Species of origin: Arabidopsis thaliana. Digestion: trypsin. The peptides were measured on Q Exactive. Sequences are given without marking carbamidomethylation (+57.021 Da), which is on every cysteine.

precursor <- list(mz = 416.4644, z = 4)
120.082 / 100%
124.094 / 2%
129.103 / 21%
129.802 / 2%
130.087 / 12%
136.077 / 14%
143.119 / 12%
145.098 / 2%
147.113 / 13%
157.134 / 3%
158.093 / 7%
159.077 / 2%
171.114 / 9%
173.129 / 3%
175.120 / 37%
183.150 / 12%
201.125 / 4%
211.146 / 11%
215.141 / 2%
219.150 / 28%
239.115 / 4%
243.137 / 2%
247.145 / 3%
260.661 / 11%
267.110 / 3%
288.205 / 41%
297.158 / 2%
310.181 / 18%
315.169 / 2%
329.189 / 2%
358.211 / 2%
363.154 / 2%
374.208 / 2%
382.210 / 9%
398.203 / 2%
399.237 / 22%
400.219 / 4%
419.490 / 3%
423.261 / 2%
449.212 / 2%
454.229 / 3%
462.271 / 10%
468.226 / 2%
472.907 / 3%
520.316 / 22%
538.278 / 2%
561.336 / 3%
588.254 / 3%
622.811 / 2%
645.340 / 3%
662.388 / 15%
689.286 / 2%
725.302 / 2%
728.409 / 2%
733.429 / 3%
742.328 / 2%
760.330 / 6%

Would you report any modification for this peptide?
The answer is no.

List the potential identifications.
FVATHESYAHPIYK
Confidence in the match: 99%

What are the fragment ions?
120.082 [imm. F] | 129.103 [y1-H2O+] | 130.087 [y1-NH3+] | 136.077 [imm. Y] | 143.119 [int(VA-CO)] | 147.113 [y1+] | 171.114 [int(VA)] | 183.150 [int(PI-CO)] | 211.146 [int(PI)] | 219.150 [a2+] | 239.115 [int(TH)] | 247.145 [b2+] | 260.661 [y4++] | 267.110 [int(HE)] | 310.181 [y2+] | 329.189 [y5++] | 374.208 [int(PIY)] | 423.261 [y3+] | 472.907 [y12+++] | 520.316 [y4+] | 538.278 [b5-H2O+] | 622.811 [y10++] | 728.409 [y6+]

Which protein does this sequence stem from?
Uncharacterized protein (At5g64250, A0A654GDX4), residues 196 to 209; it is shared, with other genes numbering 4.

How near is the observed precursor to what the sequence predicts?
Calculated m/z: 416.4623; error: +5.0 ppm.